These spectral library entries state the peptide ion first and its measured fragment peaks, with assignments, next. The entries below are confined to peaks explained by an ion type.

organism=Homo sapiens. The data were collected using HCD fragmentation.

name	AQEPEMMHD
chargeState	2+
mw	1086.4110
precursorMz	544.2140
m/e intensity Annotation
172.108 4 a2
183.077 28 b2-NH3
200.103 76 b2
258.109 4 internal-QE
271.104 16 y2
312.120 9 b3-NH3
329.146 34 b3
380.144 7 y6++
402.144 9 y3
469.176 4 b8-NH3++
499.687 6 y8-H2O++
533.185 7 y4
535.701 11 parent-NH3++
626.243 6 internal-PEMMH
662.227 5 y5
759.281 100 y6
870.314 31 y7-H2O
888.326 45 y7
999.357 7 y8-NH3
Est. probability: 99%